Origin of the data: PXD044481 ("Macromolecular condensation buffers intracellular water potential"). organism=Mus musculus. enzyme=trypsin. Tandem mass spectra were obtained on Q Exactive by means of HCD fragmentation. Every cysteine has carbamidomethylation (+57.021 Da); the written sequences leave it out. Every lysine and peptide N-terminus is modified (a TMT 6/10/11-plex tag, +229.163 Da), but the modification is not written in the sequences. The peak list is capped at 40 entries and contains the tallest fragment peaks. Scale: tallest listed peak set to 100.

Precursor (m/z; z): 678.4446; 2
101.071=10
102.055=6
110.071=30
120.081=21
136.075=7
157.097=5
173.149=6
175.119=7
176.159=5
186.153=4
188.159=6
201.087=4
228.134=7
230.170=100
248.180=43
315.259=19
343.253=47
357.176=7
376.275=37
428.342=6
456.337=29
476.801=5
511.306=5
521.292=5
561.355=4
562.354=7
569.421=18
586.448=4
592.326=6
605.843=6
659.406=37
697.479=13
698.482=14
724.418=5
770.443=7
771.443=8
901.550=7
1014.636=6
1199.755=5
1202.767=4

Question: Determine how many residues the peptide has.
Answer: 7 residues.

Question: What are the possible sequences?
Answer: LILQPWK
Probability correct: 99%
Could also be: none close

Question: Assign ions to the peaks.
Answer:
230.170: whole tag
343.253: b1
376.275: y1
659.406: y3
456.337: b2
315.259: a1
569.421: b3
697.479: b4
101.071: Imm-Q
562.354: y2
770.443: y4-NH3
428.342: a2

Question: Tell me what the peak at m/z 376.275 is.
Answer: The ion at m/z 376.275 is y1, corresponding to the last residue (K), charge 1+.

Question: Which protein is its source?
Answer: Tuftelin-interacting protein 11 (Tfip11, Q9ERA6), residues 591 to 597.